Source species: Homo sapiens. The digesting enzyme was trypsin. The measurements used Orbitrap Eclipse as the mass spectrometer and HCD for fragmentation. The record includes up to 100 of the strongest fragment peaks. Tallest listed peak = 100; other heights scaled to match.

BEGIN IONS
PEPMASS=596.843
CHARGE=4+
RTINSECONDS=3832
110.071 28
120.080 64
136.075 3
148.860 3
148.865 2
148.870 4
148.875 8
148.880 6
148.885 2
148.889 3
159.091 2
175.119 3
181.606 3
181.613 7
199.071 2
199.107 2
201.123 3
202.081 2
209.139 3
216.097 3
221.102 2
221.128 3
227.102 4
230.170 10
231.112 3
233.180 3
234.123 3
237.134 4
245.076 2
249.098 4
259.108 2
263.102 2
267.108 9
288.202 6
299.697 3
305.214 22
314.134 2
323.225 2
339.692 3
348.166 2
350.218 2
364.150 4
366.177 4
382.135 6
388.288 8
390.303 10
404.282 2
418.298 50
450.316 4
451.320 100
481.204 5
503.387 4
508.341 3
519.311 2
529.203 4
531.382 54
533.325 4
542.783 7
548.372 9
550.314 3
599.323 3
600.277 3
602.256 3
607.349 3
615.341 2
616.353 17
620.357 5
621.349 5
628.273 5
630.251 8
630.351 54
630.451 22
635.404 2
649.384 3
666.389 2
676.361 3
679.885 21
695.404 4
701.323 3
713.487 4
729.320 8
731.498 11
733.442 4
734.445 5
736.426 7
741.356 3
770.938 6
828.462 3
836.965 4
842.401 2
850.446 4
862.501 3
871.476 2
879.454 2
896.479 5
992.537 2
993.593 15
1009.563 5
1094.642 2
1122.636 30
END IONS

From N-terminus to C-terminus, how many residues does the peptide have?
The peptide is 15 residues long.

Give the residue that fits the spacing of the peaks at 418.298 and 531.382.
Spacing 113.084 -> leucine or isoleucine (L/I), residue mass 113.084.

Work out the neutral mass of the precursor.
Take the m/z, subtract 1.00728, multiply what remains by 4, and you get 2383.343 Da.

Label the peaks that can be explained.
451.320 is y1 +K[+304.2071] | 299.697 is y2^2 +F | 418.298 is b1 +[+304.2071]-L | 531.382 is b2 +I | 630.451 is b3 +V | 731.498 is b4 +T | 993.593 is b6 +FD | 1122.636 is b7 +E | 630.351 is b8^2 +H | 679.885 is b9^2 +V | 736.426 is b10^2 +I | 836.965 is b12^2 +SN | 695.404 is y3-NH3 | 896.479 is y5-NH3 | 1009.563 is y6-NH3 | 713.487 is b4-H2O | 621.349 is b8-H2O^2 | 770.938 is b11-H2O^2 | 390.303 is a1 | 503.387 is a2 | 1094.642 is a7 | 201.123 is int. VT | 202.081 is int. SN | 209.139 is int. HV-CO | 237.134 is int. HV | 245.076 is int. DE | 249.098 is int. EH-H2O | 263.102 is int. FD | 267.108 is int. EH | 348.166 is int. EHV-H2O | 350.218 is int. HVI | 364.150 is int. TFD | 366.177 is int. EHV | 382.135 is int. DEH | 481.204 is int. DEHV | 529.203 is int. FDEH | 110.071 is H immonium | 120.080 is F immonium | 305.214 is cleaved tag

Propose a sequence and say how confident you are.
[+304.2071]-LIVTFDEHVISNNFK[+304.2071] (near certain, 99%)

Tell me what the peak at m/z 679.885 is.
The peak at m/z 679.885 is the ion b9^2, which here means the first 9 residues (LIVTFDEHV), charge 2+.